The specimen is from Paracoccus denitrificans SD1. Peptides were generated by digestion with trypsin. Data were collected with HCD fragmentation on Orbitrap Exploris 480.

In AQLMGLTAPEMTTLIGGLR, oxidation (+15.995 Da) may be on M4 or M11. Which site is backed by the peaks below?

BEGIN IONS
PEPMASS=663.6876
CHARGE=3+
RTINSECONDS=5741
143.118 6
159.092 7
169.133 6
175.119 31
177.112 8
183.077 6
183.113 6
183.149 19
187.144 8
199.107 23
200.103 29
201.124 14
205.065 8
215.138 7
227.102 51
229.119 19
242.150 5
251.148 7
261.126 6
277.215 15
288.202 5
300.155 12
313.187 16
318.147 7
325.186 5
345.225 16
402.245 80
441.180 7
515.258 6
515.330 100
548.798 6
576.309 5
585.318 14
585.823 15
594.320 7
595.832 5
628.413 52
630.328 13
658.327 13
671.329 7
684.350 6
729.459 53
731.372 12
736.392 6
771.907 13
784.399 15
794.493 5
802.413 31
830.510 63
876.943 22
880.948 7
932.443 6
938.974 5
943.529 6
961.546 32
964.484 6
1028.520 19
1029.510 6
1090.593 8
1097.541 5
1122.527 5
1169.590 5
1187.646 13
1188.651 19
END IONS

AQLM[Oxidation]GLTAPEMTTLIGGLR, modified at M4. The ion evidence from b_6 at 630.328, b_8 at 802.413 and y_9 at 961.546 matches a modified M4 and not a modification on M11.

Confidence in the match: almost certain
Fragment matches: [(175.119, "y_1"), (288.202, "y_2"), (345.225, "y_3"), (402.245, "y_4"), (515.330, "y_5"), (628.413, "y_6"), (729.459, "y_7"), (830.510, "y_8"), (961.546, "y_9"), (1090.593, "y_10"), (1187.646, "y_11"), (594.320, "y_11^2+"), (200.103, "b_2"), (313.187, "b_3"), (630.328, "b_6"), (731.372, "b_7"), (802.413, "b_8"), (585.318, "y_11-H2O^2+"), (183.077, "b_2-NH3"), (784.399, "b_8-H2O"), (187.144, "LT-CO internal"), (199.107, "PE-CO internal"), (205.065, "M[Oxidation]G internal"), (215.138, "LT internal"), (227.102, "PE internal"), (242.150, "QL internal"), (261.126, "LM[Oxidation] internal"), (318.147, "LM[Oxidation]G internal"), (585.823, "y_11-H2O^2+ isotope")]